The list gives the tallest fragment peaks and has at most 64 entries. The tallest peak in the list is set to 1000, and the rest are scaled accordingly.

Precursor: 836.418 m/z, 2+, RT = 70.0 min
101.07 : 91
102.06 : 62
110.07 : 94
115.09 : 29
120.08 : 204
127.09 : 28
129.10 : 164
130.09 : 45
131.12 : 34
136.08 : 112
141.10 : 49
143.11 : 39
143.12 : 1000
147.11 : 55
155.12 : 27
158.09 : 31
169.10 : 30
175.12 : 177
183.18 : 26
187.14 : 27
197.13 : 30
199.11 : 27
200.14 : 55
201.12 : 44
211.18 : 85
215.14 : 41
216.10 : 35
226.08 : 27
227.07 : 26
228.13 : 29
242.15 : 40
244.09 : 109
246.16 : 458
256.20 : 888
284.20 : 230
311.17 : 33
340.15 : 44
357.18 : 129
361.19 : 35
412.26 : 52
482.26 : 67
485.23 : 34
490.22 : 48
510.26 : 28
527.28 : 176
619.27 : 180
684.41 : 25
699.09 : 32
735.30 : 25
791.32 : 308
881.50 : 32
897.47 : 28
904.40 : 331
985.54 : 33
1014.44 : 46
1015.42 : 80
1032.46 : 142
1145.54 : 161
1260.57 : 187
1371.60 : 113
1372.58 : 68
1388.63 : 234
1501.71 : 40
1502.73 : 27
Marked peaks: {"Q immonium": 101.07, "E immonium": 102.06, "a1": 143.12, "y1-NH3": 158.09, "y1": 175.12, "QD-CO internal": 216.10, "LQ internal": 242.15, "QD internal": 244.09, "y2": 246.16, "a2": 256.20, "b2": 284.20, "LQD internal": 357.18, "y3": 361.19, "b3": 412.26, "QDLQ internal": 485.23, "y4": 490.22, "b4-NH3": 510.26, "b4": 527.28, "y5": 619.27, "y7": 791.32, "b7": 881.50, "y8": 904.40, "y9-H2O": 1014.44, "y9-NH3": 1015.42, "y9": 1032.46, "y10": 1145.54, "y11": 1260.57, "y12-NH3": 1371.60, "y12": 1388.63, "y13": 1501.71}
Peptide candidates:
* [Carbamidomethyl]-LLQDLQLGDEEDAR | moderate
Measured neutral mass: 1670.821 Da

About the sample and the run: Organisms in this study: Escherichia coli and Homo sapiens. The sample: strain: HEK-293; material: cells; method: Q Exactive, data-dependent HCD, unlabeled. The protease here was trypsin. Fragmentation type: HCD.